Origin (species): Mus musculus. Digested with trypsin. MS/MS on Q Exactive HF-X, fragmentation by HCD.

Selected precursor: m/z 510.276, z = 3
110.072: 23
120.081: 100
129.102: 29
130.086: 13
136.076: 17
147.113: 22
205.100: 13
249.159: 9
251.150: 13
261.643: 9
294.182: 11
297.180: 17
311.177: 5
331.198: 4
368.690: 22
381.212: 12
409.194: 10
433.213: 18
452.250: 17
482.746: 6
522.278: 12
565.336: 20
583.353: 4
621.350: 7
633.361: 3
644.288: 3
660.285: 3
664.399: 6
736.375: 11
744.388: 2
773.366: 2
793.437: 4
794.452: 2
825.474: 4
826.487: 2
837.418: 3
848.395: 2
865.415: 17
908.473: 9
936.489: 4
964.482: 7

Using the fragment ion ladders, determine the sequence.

Neutral mass 1527.806 Da (precursor m/z 510.276, 3+).

y series | from C-terminus | start H2O + H+ (19.018):
y1 147.113: +128.095 = K
y2 294.182: +147.069 = F
y3 381.212: +87.030 = S
y4 452.250: +71.038 = A
y5 565.336: +113.086 = L/I
y6 664.399: +99.063 = V
y7 793.437: +129.038 = E
y8 908.473: +115.036 = D
Last y ion to MH+: 620.34 = unidentified residues

From the N-terminus, the b series, with one proton (1.007) as its origin:
b? 409.194: +408.187 = unidentified residues
b? 522.278: +113.084 = L/I
b? 621.350: +99.072 = V
b? 736.375: +115.025 = D
b? 865.415: +129.040 = E
b? 964.482: +99.067 = V

These steps get as far as (408.187 Da)LVDEVLASFK, leaving the gaps open. Any L could be I.

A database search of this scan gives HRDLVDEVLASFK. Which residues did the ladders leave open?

The gap of 408.187 is HRD, calculated 408.187.
Calculated mass 1527.805 Da; observed 1527.806 Da.

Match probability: 99%
Peaks accounted for:
H immonium: 110.072
F immonium: 120.081
y1-H2O: 129.102
y1-NH3: 130.086
y1: 147.113
b3^2: 205.100
b4^2: 261.643
y2: 294.182
b5^2: 311.177
b6^2: 368.690
y3: 381.212
b3: 409.194
b7^2: 433.213
y4: 452.250
b8^2: 482.746
b4: 522.278
y5: 565.336
b5: 621.350
y6: 664.399
b6: 736.375
y7: 793.437
a7: 837.418
b7-NH3: 848.395
b7: 865.415
y8: 908.473
a8: 936.489
b8: 964.482